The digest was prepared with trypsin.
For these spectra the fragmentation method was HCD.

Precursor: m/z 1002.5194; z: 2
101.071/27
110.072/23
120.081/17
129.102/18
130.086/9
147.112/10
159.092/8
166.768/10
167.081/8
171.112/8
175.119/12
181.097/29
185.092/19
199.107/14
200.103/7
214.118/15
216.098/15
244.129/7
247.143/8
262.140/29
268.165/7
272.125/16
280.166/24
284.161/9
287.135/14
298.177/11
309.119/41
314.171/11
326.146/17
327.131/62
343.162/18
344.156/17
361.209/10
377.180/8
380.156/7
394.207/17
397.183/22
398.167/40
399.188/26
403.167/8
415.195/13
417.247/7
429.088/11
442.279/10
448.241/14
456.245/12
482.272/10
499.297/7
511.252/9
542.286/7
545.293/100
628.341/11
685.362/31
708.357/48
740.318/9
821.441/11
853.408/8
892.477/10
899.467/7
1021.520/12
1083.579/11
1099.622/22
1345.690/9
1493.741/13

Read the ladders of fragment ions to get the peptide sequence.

The precursor ion at m/z 1002.5194 carries charge 2+, so its neutral mass is 2003.024 Da.

y ladder (C-terminus first), start = water + proton (19.018):
y1 147.112: +128.094 = K
y2 262.140: +115.028 = D
y3 361.209: +99.069 = V
y4 448.241: +87.032 = S
y5 545.293: +97.052 = P
y6 708.357: +163.064 = Y
y7 821.441: +113.084 = L/I
y8 892.477: +71.036 = A
y9 1021.520: +129.043 = E
Gap between the last y ion and the whole peptide (MH+): 982.51 = an unassigned stretch

b series, read from the N-terminus, beginning at a proton (1.007):
b2 216.098: +215.091 = a gap that may be N + T, or Q + S (this step gives no order)
b3 344.156: +128.058 = Q
b4 415.195: +71.039 = A

From b 415.195, y 1021.520 and the neutral mass: 568.32 = an unassigned stretch

Reading, N- to C-terminus: [gap 215.091]QA[gap 568.32]EALYPSVDK (unresolved stretches are given as masses). L = Leu or Ile.

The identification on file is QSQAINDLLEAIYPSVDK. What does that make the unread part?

- QS: calculated 215.091, observed 215.091
- INDLL: calculated 568.322, observed 568.32
Whole peptide: calculated 2003.021 Da, measured 2003.024.

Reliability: 99%
What each peak is:
  545.293 y5
  327.131 b3-NH3
  708.357 y6
  398.167 b4-NH3
  262.140 y2
  101.071 a1
  399.188 int(PSVD)
  397.183 b4-H2O
  185.092 int(PS)
  343.162 int(IND)
  129.102 y1-H2O
  326.146 b3-H2O
  344.156 b3
  216.098 b2
  287.135 int(SQA)
  448.241 y4
  415.195 b4
  456.245 int(INDL)
  1021.520 y9
  314.171 int(LEA)
  821.441 y7
  892.477 y8
  361.209 y3
  147.112 y1
  740.318 b7-NH3
  511.252 b5-NH3
  284.161 int(PSV)
  1345.690 y12-NH3
  130.086 y1-NH3
  167.081 int(PS-H2O)
  853.408 b8-NH3
  244.129 y2-H2O
  200.103 int(QA)